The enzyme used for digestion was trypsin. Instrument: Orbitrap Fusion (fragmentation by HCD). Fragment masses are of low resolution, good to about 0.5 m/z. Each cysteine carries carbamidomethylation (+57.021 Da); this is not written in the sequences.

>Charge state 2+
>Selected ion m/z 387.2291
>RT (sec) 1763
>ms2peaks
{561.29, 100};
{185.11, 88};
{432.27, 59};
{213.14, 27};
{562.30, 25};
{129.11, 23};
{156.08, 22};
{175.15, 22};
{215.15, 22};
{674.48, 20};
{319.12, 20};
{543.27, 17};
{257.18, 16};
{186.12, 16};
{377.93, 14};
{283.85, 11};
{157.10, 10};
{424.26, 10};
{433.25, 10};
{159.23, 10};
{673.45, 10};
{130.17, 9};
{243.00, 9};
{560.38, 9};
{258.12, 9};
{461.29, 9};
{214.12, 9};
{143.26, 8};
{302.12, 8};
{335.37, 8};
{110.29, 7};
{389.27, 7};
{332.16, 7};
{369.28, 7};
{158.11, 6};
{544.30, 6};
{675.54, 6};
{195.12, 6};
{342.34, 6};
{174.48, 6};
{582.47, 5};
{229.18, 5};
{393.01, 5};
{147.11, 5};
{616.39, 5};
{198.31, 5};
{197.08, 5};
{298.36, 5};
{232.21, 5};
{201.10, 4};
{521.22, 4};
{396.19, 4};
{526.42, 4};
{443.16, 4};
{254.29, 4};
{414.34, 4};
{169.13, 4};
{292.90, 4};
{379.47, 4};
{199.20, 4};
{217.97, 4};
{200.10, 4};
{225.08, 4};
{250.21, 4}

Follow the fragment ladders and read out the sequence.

The precursor ion (m/z 387.2291, charge 2+) has a neutral mass of 772.444 Da.

y-ion series, C-terminus onward, starting at 19.018 (water plus a proton):
y1 175.15: +156.13 = R
y2 232.21: +57.06 = G
y3 319.12: +86.91 = S
y4 432.27: +113.15 = L/I
y5 561.29: +129.02 = E
y6 674.48: +113.19 = L/I
What remains between the final y ion and the whole peptide (MH+)? 98.97 = V

Here is the b series, read from the N-terminus and starting from a proton (1.007):
b2 213.14: +212.13 = possibly D + P, or L/I + V (order not shown)
b3 342.34: +129.20 = E

Matched to VLELSGR, 772.444 Da calc. Note that the steps do not separate L from I.

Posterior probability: 0.99
Peak assignments: 175.15 is y1; 232.21 is y2; 319.12 is y3; 432.27 is y4; 561.29 is y5; 674.48 is y6; 213.14 is b2; 342.34 is b3; 215.15 is y2-NH3; 302.12 is y3-NH3; 414.34 is y4-H2O; 543.27 is y5-H2O; 195.12 is b2-H2O; 185.11 is a2; 433.25 is y4 13C; 562.30 is y5 13C; 675.54 is y6 13C